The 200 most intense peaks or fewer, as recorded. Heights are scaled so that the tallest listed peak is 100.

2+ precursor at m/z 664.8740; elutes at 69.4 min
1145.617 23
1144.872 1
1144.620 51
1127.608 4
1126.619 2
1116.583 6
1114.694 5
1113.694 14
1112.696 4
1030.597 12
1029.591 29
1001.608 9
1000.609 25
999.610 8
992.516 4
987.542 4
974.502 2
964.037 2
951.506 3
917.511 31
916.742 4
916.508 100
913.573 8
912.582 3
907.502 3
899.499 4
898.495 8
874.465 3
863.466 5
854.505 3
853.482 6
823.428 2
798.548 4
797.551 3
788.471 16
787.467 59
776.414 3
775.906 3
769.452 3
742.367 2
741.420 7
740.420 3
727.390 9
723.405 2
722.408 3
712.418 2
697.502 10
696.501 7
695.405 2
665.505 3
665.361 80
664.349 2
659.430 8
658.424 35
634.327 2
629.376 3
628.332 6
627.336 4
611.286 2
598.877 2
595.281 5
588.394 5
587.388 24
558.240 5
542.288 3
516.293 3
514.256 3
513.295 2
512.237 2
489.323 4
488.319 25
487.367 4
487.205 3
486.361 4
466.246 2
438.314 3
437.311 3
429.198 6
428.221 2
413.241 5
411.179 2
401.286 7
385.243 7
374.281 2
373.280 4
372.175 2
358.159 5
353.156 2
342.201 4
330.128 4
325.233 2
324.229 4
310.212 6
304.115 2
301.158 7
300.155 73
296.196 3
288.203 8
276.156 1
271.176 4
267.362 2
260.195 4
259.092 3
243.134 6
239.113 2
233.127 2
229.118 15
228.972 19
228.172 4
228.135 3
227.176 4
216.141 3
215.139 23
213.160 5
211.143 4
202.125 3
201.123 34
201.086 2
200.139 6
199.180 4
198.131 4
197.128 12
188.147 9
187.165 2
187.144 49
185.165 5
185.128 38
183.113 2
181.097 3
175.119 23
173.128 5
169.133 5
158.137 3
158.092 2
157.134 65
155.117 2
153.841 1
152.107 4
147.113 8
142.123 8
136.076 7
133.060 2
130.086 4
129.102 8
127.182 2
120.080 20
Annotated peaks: -
Possible identities: no reliable match
Observed mass: 1327.733 Da

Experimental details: The peptides result from digestion with trypsin. Setup: Orbitrap Exploris 480, HCD.